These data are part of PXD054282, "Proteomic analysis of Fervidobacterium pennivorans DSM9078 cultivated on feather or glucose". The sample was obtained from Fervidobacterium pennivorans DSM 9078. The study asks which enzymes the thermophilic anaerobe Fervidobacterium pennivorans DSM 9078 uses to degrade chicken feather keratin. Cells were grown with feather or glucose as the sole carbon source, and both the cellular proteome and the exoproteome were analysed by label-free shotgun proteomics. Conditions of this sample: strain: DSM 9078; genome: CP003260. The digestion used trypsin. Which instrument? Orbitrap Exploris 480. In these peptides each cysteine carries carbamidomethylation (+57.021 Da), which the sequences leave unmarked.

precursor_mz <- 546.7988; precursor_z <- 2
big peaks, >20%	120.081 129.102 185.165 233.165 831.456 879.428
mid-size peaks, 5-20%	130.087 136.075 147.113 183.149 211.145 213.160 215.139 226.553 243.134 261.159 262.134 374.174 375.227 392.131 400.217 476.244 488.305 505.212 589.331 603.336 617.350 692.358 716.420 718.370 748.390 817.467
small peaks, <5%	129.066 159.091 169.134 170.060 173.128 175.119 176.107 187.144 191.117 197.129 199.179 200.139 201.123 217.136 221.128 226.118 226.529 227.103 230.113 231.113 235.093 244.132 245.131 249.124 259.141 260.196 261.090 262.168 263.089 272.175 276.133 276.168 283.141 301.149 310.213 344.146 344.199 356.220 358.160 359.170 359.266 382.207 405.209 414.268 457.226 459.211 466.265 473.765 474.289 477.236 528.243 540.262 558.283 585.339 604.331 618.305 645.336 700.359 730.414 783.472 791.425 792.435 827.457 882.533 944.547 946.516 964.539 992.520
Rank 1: GAFTIEDVIK - confident
Modified residues: none
Elemental formula: C50H81N11O16
Error: -3.0 ppm
Explained intensity: 31%
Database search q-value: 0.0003
Protein: MazG family protein (Ferpe_1281, H9UCW8)
Taxon: Fervidobacterium pennivorans
Residues the ladder does not order: G1-A2
Fragment assignments:
  120.08 immonium F
  129.07 b(2)
  129.10 y(1)-H2O
  130.09 y(1)-NH3
  147.11 y(1)
  260.20 y(2)
  276.13 b(3)
  344.15 internal-EDV
  358.16 internal-IED
  359.17 b(4)-H2O
  359.27 y(3)
  457.23 internal-IEDV
  459.21 internal-TIED
  473.77 y(8)-H2O(2+)
  474.29 y(4)
  603.34 y(5)
  716.42 y(6)
  817.47 y(7)
  946.52 y(8)-H2O
  964.54 y(8)